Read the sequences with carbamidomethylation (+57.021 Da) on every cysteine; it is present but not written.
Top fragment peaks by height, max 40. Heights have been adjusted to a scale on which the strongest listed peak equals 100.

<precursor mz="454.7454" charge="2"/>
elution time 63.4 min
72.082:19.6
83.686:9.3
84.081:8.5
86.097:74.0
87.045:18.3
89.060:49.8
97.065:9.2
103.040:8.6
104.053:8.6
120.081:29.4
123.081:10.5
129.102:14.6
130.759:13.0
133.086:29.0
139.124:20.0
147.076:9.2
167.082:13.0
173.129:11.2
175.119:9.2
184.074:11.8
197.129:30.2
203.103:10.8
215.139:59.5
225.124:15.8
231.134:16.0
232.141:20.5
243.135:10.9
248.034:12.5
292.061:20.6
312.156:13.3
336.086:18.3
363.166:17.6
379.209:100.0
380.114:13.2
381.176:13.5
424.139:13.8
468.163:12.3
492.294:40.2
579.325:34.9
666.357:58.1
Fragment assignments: 175.119 (y_1), 232.141 (y_2), 379.209 (y_3), 492.294 (y_4), 579.325 (y_5), 666.357 (y_6), 243.135 (b_2), 225.124 (b_2-H2O), 312.156 (b_3-H2O), 215.139 (a_2), 86.097 (immonium L/I), 120.081 (immonium F)
Candidate sequences:
1. ELSSIFGR [0.99]
Elemental formula: C40H65N11O13
Calculated mass: 907.4763 Da
Mass error: -0.1 ppm
Bond coverage: 6 of 7
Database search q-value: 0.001
Neutral mass: 907.476 Da
Order not shown by the fragments: E1-L2

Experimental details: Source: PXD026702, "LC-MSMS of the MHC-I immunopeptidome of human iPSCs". The sample under study is from Homo sapiens. The sample: strain: Fibro-iPSC; material: cells; treatment: untreated; extract: MHC class I immunoprecipitation (W6/32). Note that the peptides were measured with no protease digestion. Acquired on Q Exactive HF.